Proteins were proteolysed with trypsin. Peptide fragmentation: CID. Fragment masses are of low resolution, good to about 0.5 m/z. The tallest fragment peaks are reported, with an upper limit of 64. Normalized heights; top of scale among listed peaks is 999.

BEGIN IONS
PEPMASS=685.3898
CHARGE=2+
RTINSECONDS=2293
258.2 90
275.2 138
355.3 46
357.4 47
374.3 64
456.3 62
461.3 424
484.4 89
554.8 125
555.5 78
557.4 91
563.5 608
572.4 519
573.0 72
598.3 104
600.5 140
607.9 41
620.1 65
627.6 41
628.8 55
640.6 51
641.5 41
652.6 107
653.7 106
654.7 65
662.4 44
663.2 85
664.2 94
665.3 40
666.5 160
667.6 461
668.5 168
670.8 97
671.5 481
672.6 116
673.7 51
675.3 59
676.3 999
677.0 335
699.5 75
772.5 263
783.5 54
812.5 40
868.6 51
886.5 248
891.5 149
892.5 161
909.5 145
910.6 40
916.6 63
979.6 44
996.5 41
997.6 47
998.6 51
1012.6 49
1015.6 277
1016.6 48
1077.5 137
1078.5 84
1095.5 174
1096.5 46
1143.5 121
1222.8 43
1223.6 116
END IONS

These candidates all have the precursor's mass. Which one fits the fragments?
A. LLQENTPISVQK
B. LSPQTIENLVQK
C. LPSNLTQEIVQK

A = LLQENTPISVQK. The b and y ion matches total 18 for A, 7 for B and 6 for C.

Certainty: 99%
Fragment assignments:
676.3: parent-H2O(2+)
563.5: y10-H2O(2+)
572.4: y10(2+)
671.5: y6
461.3: y4
1015.6: y9
772.5: y7
886.5: y8
1095.5: b10
892.5: b8-NH3
891.5: b8-H2O
909.5: b8
275.2: y2
1077.5: b10-H2O
1143.5: y10
672.6: y6 isotope
1223.6: b11
598.3: b5
557.4: y5-NH3
258.2: y2-NH3
484.4: b4
1078.5: b10-H2O isotope
699.5: b6
374.3: y3
456.3: a4
628.8: y11(2+)
868.6: y8-H2O
998.6: y9-NH3
1016.6: y9 isotope
997.6: y9-H2O
355.3: b3
1096.5: b10 isotope
979.6: b9-NH3
996.5: b9
910.6: b8 isotope